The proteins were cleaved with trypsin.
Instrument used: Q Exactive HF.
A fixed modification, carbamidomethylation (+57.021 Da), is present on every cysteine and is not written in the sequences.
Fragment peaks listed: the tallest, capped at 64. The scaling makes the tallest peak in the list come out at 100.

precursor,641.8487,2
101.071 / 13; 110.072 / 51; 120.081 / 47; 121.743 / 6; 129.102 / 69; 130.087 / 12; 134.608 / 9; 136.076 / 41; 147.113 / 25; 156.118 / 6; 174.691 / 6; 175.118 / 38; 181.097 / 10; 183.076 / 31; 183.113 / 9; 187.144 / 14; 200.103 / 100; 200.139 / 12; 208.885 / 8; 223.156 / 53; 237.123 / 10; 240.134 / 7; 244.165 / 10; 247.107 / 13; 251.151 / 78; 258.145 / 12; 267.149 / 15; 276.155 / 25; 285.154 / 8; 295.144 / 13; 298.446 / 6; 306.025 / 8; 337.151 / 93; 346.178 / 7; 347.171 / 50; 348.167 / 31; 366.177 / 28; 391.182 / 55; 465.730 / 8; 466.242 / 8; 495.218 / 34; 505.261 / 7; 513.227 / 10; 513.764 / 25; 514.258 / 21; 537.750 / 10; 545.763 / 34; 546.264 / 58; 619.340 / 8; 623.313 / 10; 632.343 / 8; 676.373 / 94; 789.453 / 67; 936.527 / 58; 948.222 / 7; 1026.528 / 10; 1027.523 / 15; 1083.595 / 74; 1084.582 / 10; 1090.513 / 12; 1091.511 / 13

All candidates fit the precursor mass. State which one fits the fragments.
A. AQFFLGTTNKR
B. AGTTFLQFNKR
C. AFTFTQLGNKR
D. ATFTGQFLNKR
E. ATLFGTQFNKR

A (AQFFLGTTNKR). Matched b and y fragment ions: 7 for A, 1 for B, 1 for C, 1 for D and 1 for E.

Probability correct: 0.99
Labelled peaks:
y1 175.118
y6 676.373
y7 789.453
y8 936.527
y9 1083.595
b2 200.103
b3 347.171
b2-NH3 183.076
imm Q 101.071
imm F 120.081